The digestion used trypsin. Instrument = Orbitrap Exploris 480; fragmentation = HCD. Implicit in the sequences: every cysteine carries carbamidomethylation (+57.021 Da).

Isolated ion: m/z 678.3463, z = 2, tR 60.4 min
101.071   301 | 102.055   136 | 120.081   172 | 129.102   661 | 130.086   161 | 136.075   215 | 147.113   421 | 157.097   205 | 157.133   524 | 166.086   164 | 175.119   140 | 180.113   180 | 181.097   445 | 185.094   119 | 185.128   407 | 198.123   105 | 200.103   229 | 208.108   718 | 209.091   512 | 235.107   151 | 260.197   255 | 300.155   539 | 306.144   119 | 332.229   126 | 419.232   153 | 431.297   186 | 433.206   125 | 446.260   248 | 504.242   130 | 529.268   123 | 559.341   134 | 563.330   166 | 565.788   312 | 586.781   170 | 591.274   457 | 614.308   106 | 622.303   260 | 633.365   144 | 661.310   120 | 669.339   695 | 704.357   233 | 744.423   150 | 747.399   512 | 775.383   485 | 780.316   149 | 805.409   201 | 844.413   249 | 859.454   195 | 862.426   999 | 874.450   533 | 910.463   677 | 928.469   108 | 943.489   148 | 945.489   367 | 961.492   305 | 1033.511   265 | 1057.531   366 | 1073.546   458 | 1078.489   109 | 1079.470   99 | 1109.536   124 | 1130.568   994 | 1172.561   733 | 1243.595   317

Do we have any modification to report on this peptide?
No reportable modification.

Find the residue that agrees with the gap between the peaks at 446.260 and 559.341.
Gap 113.081: leucine or isoleucine (L/I), residue mass 113.084.

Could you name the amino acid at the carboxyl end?
K, lysine.

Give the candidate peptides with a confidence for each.
QPPSSDNALGELK - 99%

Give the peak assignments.
y1 147.113
y2 260.197
y4 446.260
y5 559.341
y7 744.423
y8 859.454
y10 1033.511
y11 1130.568
y11²⁺ 565.788
y12²⁺ 614.308
y1-H2O 129.102
y1-NH3 130.086
y9-H2O 928.469
b2-H2O 208.108
b2-NH3 209.091
b3-NH3 306.144
b8-NH3 780.316
b11-H2O 1078.489
b11-NH3 1079.470
a1 101.071
a2 198.123
p-H2O²⁺ 669.339
internal LGE 300.155
imm. E 102.055
Likely interfering peptide: KISTSEEVAQVGTISANGDK [z=3] - y4 433.206, y5 504.242, y6 591.274, y7 704.357, b7 775.383, y8 805.409, y9 862.426, b8 874.450, b9 945.489, y10 961.492, b10 1073.546